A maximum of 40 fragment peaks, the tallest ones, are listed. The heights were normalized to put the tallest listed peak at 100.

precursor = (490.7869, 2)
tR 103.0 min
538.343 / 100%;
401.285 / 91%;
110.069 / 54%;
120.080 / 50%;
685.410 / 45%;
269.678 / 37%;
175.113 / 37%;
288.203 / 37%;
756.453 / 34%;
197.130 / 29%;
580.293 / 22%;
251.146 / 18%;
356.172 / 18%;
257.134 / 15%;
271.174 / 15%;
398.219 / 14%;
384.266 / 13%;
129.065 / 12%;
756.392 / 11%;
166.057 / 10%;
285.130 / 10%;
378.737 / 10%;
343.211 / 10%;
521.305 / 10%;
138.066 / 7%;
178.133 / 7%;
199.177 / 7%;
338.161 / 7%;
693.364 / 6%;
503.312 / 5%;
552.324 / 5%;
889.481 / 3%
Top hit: (-17.03)-QIAFHLLR 0.95
Mods: cyclisation to pyroglutamate on the N-terminus; Formula: C47H73N13O10; Matched intensity: 78%; Bond coverage: 5 of 7; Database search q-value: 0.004; Neutral mass: 979.559 Da
Ions assigned: y2 288.203, y3 401.285, y4 538.343, y4^2 269.678, y5 685.410, y5^2 343.211, y6 756.453, y6^2 378.737, b5 580.293, b6 693.364, y2-NH3 271.174, y3-NH3 384.266, a2 197.130, internal AFH 356.172, internal FHL 398.219, imm(H) 110.069, imm(F) 120.080

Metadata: organism=Arabidopsis thaliana. Subclass I SnRK2-GFP or GFP-only expressing Arabidopsis seedlings were treated with mannitol and immunoprecipitated with anti-GFP beads to find interacting proteins. Identified by LC-MS/MS, with GFP-only plants as the control for nonspecific binders. The protease here was trypsin. Instrument of acquisition: TripleTOF 5600.